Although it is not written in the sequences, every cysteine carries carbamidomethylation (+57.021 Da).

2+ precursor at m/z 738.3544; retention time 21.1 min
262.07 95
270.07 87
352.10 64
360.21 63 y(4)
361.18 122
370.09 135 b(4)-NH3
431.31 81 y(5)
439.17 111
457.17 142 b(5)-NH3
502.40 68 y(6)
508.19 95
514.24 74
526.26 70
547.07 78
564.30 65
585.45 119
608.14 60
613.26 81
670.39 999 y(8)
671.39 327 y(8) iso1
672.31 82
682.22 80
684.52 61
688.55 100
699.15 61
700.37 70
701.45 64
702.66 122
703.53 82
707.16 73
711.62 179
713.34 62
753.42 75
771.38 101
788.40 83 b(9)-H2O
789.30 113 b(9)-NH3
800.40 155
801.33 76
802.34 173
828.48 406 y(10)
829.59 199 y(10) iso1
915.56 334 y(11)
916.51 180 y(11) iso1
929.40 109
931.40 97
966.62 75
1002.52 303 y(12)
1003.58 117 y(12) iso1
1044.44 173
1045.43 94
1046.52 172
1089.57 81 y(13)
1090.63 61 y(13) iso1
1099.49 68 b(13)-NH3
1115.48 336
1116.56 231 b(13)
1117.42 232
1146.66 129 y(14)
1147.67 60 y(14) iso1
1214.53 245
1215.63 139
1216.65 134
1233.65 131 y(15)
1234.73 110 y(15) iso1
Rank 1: QNSGSSSSAPAAAAAAK
How sure: 0.99
Modified residues: none
Chemical formula: C58H98N20O25
Theoretical neutral mass: 1474.7012 Da
Error: -4.7 ppm
Intensity explained: 49%
Cleavages seen: 10 of 16
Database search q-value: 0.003
Protein: P146 adhesin like-protein, p97 paralog (p146, Q5ZZM3)
Position in protein: 1298-1314
Taxon: Mesomycoplasma hyopneumoniae

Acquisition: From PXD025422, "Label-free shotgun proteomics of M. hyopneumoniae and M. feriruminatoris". Species listed for the study: Mesomycoplasma hyopneumoniae 232 and Mycoplasma feriruminatoris. Sample conditions: strain: 232; material: cells; medium: Hayflick medium without glucose with 0.5% sodium pyruvate; time: 48 h growth. The enzyme used for digestion was trypsin. Fragmentation was carried out by CID, with LTQ Orbitrap Velos as the instrument. Fragment m/z values are accurate only to about 0.5.